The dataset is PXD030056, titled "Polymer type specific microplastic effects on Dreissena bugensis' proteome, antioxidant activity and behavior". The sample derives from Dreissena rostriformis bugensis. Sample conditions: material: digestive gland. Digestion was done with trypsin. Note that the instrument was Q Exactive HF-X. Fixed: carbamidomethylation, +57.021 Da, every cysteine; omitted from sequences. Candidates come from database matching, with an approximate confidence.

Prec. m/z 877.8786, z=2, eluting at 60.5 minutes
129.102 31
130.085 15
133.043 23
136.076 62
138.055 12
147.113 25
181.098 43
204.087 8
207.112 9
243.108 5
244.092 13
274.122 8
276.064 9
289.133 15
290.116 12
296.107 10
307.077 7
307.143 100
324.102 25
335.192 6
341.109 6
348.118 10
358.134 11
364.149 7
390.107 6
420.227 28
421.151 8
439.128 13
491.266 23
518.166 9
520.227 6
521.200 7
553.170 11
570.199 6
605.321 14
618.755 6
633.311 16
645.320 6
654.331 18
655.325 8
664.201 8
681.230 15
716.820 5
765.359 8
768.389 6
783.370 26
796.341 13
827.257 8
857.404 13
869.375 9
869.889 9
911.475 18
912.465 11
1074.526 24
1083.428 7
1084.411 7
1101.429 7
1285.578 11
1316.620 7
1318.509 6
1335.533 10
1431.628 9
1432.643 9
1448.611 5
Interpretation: YCDNQYKEYALCK, probability 99%
Theoretical neutral mass: 1753.7440 Da
Precursor mass error: -0.8 ppm
Cleavages seen: 11 of 12
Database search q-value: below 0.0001
Source protein: NADH dehydrogenase [ubiquinone] 1 alpha subcomplex subunit 8 (DPMN_075601, A0A9D4BLN6)
Neutral mass: 1753.743 Da
Order taken from the database: Y6-K7
Ion assignments: 147.113 y1, 307.143 y2, 420.227 y3, 491.266 y4, 654.331 y5, 783.370 y6, 1074.526 y8, 1316.620 y10, 796.341 y12++, 324.102 b2, 439.128 b3, 553.170 b4, 681.230 b5, 1101.429 b8, 1335.533 b10, 1448.611 b11, 129.102 y1-H2O, 130.085 y1-NH3, 289.133 y2-H2O, 290.116 y2-NH3, 765.359 y6-H2O, 664.201 b5-NH3, 1083.428 b8-H2O, 1084.411 b8-NH3, 1318.509 b10-NH3, 296.107 a2, 243.108 NQ internal, 274.122 LC internal, 276.064 CD internal, 358.134 DNQ internal, 364.149 EYA internal, 390.107 CDN internal, 518.166 CDNQ internal, 521.200 DNQY internal, 133.043 imm. C(cam), 136.076 imm. Y